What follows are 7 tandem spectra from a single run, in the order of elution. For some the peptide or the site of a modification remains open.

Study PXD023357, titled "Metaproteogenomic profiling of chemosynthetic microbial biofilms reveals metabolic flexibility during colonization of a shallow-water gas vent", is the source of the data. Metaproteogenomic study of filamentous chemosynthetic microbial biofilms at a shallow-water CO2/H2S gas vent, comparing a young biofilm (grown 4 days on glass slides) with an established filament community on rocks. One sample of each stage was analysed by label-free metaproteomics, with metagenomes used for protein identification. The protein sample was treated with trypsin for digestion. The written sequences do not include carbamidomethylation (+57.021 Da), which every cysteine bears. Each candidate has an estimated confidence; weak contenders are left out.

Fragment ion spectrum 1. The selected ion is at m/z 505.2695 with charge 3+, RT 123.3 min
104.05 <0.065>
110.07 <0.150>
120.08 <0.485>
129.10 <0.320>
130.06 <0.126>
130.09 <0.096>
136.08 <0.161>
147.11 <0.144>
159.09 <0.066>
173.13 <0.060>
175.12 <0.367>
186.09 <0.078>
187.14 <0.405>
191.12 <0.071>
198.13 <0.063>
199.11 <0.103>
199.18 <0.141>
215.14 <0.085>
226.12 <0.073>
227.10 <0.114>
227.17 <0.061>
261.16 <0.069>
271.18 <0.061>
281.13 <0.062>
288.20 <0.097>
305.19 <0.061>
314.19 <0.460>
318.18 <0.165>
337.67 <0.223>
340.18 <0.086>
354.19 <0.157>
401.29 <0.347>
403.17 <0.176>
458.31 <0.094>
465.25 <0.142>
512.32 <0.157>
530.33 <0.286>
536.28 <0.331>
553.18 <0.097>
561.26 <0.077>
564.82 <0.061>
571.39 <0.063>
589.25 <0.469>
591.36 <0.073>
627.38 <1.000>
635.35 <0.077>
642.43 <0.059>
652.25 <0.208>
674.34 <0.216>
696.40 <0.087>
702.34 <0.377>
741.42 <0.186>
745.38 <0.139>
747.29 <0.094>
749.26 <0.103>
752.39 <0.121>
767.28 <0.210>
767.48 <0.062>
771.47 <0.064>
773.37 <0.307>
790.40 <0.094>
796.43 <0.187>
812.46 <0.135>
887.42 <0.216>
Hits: no peptide assigned
Neutral mass: 1512.787 Da

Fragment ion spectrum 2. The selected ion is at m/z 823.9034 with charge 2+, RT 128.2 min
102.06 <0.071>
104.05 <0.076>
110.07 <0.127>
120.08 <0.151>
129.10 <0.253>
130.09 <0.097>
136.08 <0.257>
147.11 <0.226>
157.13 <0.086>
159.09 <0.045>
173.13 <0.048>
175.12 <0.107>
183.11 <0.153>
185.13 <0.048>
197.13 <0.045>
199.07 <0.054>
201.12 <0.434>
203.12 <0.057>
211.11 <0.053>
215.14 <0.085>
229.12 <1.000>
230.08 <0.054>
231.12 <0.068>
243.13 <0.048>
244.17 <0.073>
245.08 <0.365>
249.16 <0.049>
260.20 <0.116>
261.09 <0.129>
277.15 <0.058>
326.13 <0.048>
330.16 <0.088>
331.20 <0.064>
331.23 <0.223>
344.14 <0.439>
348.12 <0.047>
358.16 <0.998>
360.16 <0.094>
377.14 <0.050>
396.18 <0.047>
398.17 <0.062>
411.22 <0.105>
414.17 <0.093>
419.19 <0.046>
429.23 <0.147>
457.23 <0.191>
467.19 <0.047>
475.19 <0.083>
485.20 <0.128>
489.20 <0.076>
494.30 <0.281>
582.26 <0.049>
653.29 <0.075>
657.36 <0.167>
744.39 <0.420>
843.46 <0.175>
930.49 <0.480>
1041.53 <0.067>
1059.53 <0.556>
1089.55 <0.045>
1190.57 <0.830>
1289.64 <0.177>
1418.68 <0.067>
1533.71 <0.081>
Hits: no reliable match
Neutral mass: 1645.792 Da

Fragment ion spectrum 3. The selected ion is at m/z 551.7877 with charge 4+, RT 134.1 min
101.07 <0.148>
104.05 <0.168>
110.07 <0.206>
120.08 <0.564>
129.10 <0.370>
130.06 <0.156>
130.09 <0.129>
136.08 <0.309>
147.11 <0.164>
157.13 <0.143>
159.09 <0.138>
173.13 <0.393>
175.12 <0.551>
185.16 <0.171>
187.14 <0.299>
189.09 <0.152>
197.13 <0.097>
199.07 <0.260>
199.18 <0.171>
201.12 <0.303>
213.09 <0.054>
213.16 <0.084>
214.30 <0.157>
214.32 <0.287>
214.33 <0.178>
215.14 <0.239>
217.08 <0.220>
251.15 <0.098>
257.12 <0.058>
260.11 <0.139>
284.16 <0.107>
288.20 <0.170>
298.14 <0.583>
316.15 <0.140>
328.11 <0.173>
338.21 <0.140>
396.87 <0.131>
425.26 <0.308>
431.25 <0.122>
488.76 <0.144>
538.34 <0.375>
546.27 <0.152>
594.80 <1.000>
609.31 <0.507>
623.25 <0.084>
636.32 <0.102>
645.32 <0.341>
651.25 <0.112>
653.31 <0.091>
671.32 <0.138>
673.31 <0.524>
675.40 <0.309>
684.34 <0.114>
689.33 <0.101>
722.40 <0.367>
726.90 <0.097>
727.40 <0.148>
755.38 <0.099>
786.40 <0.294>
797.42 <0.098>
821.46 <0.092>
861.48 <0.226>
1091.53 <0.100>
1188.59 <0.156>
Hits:
  GISNSLTITQPDDWHLHLR isolated at M+1 (98%)
Elemental formula: C97H151N29O30
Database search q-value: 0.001
Neutral mass: 2203.122 Da (M+1 peak)
Order taken from the database: G1-Q10
Interpreted peaks:
| m/z | ion |
|---|---|
| 175.12 | y1 |
| 288.20 | y2 |
| 425.26 | y3 |
| 538.34 | y4 |
| 675.40 | y5 |
| 338.21 | y5²⁺ |
| 861.48 | y6 |
| 431.25 | y6²⁺ |
| 488.76 | y7²⁺ |
| 1091.53 | y8 |
| 546.27 | y8²⁺ |
| 1188.59 | y9 |
| 594.80 | y9²⁺ |
| 396.87 | y9³⁺ |
| 328.11 | internal PDD |
| 651.25 | internal PDDWH |
| 101.07 | imm(Q) |
| 110.07 | imm(H) |
| 159.09 | imm(W) |

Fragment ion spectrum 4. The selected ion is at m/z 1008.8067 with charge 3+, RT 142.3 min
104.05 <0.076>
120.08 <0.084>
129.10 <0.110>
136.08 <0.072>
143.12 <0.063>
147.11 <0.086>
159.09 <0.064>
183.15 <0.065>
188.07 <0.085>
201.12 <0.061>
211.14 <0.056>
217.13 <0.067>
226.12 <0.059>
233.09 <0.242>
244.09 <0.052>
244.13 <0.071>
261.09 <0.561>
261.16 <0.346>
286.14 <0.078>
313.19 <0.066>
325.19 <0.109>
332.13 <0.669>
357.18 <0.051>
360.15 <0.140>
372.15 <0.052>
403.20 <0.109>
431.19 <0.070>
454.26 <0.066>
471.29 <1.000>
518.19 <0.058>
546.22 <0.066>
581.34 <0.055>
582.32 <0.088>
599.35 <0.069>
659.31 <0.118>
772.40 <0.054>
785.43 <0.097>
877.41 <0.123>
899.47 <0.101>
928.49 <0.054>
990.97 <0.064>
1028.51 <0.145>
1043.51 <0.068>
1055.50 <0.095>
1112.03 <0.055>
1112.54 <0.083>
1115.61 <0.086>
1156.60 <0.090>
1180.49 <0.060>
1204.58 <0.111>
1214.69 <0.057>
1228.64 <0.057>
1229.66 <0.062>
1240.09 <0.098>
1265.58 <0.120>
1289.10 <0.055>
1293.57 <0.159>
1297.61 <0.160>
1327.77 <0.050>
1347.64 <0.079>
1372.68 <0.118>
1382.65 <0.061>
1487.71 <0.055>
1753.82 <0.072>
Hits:
  MEAVDAGQIEGGLPFDGSSIENWQPINK plus a sodium ion in place of a proton (+21.982 Da), site not determined (90%)
Neutral mass: 3023.398 Da
Interpreted peaks:
| m/z | ion |
|---|---|
| 147.11 | y1 |
| 261.16 | y2 |
| 471.29 | y4 |
| 599.35 | y5 |
| 785.43 | y6 |
| 899.47 | y7 |
| 1028.51 | y8 |
| 1228.64 | y10 |
| 1372.68 | y12 |
| 1487.71 | y13 |
| 1055.50 | y19²⁺ |
| 1112.03 | y20²⁺ |
| 1204.58 | y22²⁺ |
| 1240.09 | y23²⁺ |
| 1297.61 | y24²⁺ |
| 1382.65 | y26²⁺ |
| 261.09 | b2 |
| 332.13 | b3 |
| 431.19 | b4 |
| 546.22 | b5 |
| 1180.49 | b12 |
| 1293.57 | b13 |
| 129.10 | y1-H2O |
| 244.13 | y2-NH3 |
| 454.26 | y4-NH3 |
| 582.32 | y5-NH3 |
| 1289.10 | y24-NH3²⁺ |
| 233.09 | a2 |
| 403.20 | a4 |
| 1265.58 | a13 |
| 183.15 | internal LP-CO |
| 201.12 | internal SI |
| 211.14 | internal LP |
| 226.12 | internal QP |
| 244.09 | internal EN |
| 286.14 | internal AVD |
| 325.19 | internal PIN |
| 357.18 | internal IEN |
| 360.15 | internal PFD |
| 372.15 | internal DAGQ |
| 104.05 | imm(M) |
| 120.08 | imm(F) |
| 159.09 | imm(W) |
| 1112.54 | y20²⁺ isotope |

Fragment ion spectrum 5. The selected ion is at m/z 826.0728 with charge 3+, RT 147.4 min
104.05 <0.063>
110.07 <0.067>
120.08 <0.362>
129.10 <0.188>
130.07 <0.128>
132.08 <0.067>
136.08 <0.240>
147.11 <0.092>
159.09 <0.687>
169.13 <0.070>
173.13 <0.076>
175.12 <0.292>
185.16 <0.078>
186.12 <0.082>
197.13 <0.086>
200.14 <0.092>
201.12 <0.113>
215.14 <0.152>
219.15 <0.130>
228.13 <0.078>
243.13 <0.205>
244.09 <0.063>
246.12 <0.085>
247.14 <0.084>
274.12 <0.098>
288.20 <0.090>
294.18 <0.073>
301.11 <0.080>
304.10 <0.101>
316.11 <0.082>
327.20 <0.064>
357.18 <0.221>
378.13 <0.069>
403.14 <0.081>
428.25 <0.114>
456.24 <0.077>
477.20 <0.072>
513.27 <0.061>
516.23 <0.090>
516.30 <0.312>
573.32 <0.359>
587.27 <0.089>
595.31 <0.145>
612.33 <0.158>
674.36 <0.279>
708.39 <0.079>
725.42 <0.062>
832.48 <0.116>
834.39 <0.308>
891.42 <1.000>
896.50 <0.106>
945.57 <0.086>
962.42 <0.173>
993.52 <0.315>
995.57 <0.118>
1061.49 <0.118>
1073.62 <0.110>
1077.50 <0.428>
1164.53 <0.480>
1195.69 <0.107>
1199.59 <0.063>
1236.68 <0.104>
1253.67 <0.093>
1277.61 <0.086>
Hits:
  LENVGVLSAEDALSWGCTGPMLR isolated at M+1 (99%)
Elemental formula: C106H171N29O35S2
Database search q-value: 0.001
Neutral mass: 2475.197 Da (M+1 peak)
Order taken from the database: L1-E2, S8-A12, P20-M21
Interpreted peaks:
| m/z | ion |
|---|---|
| 175.12 | y1 |
| 288.20 | y2 |
| 516.30 | y4 |
| 573.32 | y5 |
| 674.36 | y6 |
| 834.39 | y7 |
| 891.42 | y8 |
| 1077.50 | y9 |
| 1164.53 | y10 |
| 1277.61 | y11 |
| 243.13 | b2 |
| 357.18 | b3 |
| 456.24 | b4 |
| 513.27 | b5 |
| 612.33 | b6 |
| 725.42 | b7 |
| 595.31 | b6-NH3 |
| 708.39 | b7-NH3 |
| 215.14 | a2 |
| 428.25 | a4 |
| 173.13 | internal LS-CO |
| 201.12 | internal LS |
| 244.09 | internal EN |
| 246.12 | internal SW-CO |
| 274.12 | internal SW |
| 316.11 | internal AED |
| 403.14 | internal SAED |
| 104.05 | imm(M) |
| 159.09 | imm(W) |

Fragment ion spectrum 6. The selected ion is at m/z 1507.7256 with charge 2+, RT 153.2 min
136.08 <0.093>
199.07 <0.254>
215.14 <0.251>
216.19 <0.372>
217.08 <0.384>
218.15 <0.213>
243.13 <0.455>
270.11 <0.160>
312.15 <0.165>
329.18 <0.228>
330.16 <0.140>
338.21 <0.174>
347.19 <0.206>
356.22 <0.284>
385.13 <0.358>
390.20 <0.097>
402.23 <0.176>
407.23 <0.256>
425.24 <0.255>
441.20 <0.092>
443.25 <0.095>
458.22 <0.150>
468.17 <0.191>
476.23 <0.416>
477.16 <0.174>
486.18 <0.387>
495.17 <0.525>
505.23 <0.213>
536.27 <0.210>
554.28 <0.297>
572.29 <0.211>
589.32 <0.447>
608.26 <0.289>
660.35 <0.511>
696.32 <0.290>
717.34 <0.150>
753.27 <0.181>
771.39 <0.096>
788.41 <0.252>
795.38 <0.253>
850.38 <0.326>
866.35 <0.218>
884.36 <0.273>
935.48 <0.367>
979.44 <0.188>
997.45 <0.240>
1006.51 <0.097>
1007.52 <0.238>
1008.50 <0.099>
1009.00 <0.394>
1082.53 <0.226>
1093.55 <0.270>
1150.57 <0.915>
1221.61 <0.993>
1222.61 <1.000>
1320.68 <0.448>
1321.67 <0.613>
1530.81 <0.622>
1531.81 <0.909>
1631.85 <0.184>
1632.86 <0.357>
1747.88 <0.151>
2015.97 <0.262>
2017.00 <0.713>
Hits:
  ELLSEYDFPGDDTPIVAGSAFQALEEAK isolated at M+2 (99%)
Elemental formula: C135H202N30O48
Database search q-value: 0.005
Neutral mass: 3013.437 Da (M+2 peak)
Order taken from the database: E1-L2, Y6-D7, P9-D12, P14-I15, A27-K28
Interpreted peaks:
| m/z | ion |
|---|---|
| 218.15 | y2 |
| 347.19 | y3 |
| 476.23 | y4 |
| 589.32 | y5 |
| 660.35 | y6 |
| 788.41 | y7 |
| 935.48 | y8 |
| 1006.51 | y9 |
| 1093.55 | y10 |
| 1150.57 | y11 |
| 1221.61 | y12 |
| 1320.68 | y13 |
| 1530.81 | y15 |
| 1631.85 | y16 |
| 2015.97 | y20 |
| 1008.50 | y20²⁺ |
| 243.13 | b2 |
| 356.22 | b3 |
| 443.25 | b4 |
| 572.29 | b5 |
| 850.38 | b7 |
| 997.45 | b8 |
| 329.18 | y3-H2O |
| 330.16 | y3-NH3 |
| 458.22 | y4-H2O |
| 771.39 | y7-NH3 |
| 338.21 | b3-H2O |
| 425.24 | b4-H2O |
| 554.28 | b5-H2O |
| 717.34 | b6-H2O |
| 979.44 | b8-H2O |
| 215.14 | a2 |
| 199.07 | internal SE-H2O |
| 217.08 | internal SE |
| 270.11 | internal PGD |
| 385.13 | internal PGDD |
| 486.18 | internal PGDDT |
| 495.17 | internal SEYD |
| 136.08 | imm(Y) |
| 1007.52 | y9 isotope |
| 1009.00 | y20²⁺ isotope |
| 1222.61 | y12 isotope |
| 1321.67 | y13 isotope |
| 1531.81 | y15 isotope |
| 1632.86 | y16 isotope |

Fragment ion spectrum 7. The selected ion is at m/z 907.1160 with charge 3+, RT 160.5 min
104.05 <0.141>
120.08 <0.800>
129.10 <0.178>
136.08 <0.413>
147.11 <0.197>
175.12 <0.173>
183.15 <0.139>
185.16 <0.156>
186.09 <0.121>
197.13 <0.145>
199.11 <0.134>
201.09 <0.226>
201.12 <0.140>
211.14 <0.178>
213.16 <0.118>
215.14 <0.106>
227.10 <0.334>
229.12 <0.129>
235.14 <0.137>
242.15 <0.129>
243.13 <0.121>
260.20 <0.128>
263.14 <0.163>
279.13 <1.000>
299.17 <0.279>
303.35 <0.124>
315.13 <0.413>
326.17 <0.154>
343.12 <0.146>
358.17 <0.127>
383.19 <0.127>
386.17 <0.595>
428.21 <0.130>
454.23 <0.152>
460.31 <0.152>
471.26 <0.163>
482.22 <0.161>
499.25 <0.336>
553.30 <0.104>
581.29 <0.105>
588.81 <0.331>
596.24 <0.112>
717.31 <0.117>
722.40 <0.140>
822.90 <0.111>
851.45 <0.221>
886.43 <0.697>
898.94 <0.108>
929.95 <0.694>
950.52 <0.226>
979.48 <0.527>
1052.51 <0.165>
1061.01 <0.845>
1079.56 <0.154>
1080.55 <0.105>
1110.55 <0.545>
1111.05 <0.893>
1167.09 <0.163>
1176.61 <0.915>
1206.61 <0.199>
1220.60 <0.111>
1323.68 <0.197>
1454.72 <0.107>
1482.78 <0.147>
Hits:
  GNYNFGLQEQLMFPEVEFDSIIK isolated at M+1 (85%)
Elemental formula: C125H184N28O38S
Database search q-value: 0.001
Neutral mass: 2718.326 Da (M+1 peak)
Order taken from the database: G1-F5, G6-L11, F18-D19, S20-I21
Interpreted peaks:
| m/z | ion |
|---|---|
| 147.11 | y1 |
| 260.20 | y2 |
| 460.31 | y4 |
| 722.40 | y6 |
| 851.45 | y7 |
| 950.52 | y8 |
| 1079.56 | y9 |
| 1176.61 | y10 |
| 588.81 | y10²⁺ |
| 1323.68 | y11 |
| 1454.72 | y12 |
| 596.24 | b5 |
| 129.10 | y1-H2O |
| 299.17 | internal GLQ |
| 326.17 | internal PEV |
| 386.17 | internal QEQ |
| 428.21 | internal GLQE |
| 499.25 | internal LQEQ |
| 717.31 | internal PEVEFD |
| 104.05 | imm(M) |
| 120.08 | imm(F) |
| 136.08 | imm(Y) |